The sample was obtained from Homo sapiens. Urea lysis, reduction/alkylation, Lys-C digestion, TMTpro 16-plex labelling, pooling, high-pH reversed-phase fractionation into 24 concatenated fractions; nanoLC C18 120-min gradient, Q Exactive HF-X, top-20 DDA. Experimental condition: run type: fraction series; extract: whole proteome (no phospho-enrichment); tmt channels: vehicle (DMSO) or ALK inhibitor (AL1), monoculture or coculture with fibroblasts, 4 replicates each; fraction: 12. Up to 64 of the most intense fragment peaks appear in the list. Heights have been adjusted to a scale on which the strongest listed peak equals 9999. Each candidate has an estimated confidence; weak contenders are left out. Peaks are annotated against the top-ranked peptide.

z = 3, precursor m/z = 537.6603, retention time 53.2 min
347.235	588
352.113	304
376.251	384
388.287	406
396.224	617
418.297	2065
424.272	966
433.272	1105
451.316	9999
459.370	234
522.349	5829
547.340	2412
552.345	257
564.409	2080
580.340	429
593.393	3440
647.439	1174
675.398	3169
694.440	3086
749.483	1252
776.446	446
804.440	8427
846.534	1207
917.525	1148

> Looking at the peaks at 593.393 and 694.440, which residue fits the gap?
Spacing 101.047 -> threonine (T), residue mass 101.048.

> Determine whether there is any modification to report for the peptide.
Yes, list a TMTpro tag on the N-terminus and a TMTpro tag on K9.

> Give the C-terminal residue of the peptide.
K = lysine.

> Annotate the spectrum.
y1 451.316 | y3 593.393 | y4 694.440 | b1 418.297 | b2 547.340 | b3 675.398 | b4 804.440 | b5 917.525 | a4 776.446

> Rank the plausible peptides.
(+304.21)-IEQELTAAK(+304.21)
Confidence: 0.99
Next best: n/a

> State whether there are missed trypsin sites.
Count: 0.

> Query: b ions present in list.
b1, b2, b3, b4 and b5.

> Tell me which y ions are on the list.
y1, y3 and y4.